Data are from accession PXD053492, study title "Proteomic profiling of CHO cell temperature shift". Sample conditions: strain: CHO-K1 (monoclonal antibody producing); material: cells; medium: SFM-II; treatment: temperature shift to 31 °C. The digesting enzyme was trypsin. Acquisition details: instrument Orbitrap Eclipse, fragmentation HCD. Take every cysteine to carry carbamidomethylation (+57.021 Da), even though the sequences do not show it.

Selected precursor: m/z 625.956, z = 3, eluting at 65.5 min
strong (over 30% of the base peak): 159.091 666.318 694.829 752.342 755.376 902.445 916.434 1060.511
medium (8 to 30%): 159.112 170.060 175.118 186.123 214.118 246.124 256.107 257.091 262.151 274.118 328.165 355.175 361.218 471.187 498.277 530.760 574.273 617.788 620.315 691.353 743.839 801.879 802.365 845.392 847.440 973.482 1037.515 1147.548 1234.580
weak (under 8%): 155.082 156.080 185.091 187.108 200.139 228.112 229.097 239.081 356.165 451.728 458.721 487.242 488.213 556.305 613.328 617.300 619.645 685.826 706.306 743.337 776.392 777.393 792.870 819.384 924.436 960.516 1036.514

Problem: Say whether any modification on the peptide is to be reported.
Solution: No modification to report.

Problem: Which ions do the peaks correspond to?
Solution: y1 = 175.118, y2 = 262.151, y3 = 361.218, y4 = 498.277, y6 = 755.376, y7 = 902.445, y7(2+) = 451.728, y8 = 973.482, y8(2+) = 487.242, y9 = 1060.511, y9(2+) = 530.760, y10 = 1147.548, y10(2+) = 574.273, y11 = 1234.580, y11(2+) = 617.788, y12(2+) = 666.318, y13(2+) = 694.829, y14(2+) = 752.342, y15(2+) = 801.879, y16(2+) = 845.392, b2 = 274.118, b4 = 488.213, y13-H2O(2+) = 685.826, y14-H2O(2+) = 743.337, y15-H2O(2+) = 792.870, b2-H2O = 256.107, b3-H2O = 355.175, a2 = 246.124, int. GP = 155.082, int. SV-CO = 159.112, int. PS = 185.091, int. SV = 187.108, W immonium = 159.091, y14-H2O(2+) iso1 = 743.839

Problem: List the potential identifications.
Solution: WSVDGPSSSAFQEHVSR (confident)
Probably mixed in: NVLM(ox)YGPPGTGK, charge 2, m/z 625.31; its peaks: b2 = 214.118, y6 = 556.305, y7 = 613.328, y8 = 776.392, y10 = 1036.514